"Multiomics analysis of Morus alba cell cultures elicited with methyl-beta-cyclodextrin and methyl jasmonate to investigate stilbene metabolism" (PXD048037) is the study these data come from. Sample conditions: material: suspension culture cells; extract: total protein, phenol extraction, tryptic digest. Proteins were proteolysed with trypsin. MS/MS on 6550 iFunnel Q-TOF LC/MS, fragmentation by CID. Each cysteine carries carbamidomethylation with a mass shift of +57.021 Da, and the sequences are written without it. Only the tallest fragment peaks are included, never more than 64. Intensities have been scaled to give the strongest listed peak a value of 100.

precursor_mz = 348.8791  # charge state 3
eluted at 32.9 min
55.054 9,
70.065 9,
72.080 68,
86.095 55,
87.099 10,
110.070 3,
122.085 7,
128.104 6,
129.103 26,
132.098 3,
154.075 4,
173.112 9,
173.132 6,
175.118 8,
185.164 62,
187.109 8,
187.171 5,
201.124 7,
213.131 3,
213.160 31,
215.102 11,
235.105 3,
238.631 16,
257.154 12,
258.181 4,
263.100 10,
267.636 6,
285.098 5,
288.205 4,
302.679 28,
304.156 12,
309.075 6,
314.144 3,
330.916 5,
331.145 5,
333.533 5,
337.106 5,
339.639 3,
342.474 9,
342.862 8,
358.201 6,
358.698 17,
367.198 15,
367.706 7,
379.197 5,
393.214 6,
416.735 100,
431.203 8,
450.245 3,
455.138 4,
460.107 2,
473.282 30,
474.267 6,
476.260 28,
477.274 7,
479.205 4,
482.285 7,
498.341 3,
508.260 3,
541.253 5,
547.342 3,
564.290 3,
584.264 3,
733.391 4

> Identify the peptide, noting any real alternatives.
{"VIVEKPFGR": "confident, 99%"}

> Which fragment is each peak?
- 70.065: immonium P
- 72.080: immonium V
- 86.095: immonium L/I
- 87.099: immonium L/I+i
- 175.118: y1
- 185.164: a2
- 213.160: b2
- 238.631: y4(2+)
- 302.679: y5(2+)
- 358.201: y6-H2O(2+)
- 367.198: y6(2+)
- 416.735: y7(2+)
- 473.282: y8(2+)
- 476.260: y4
- 733.391: y6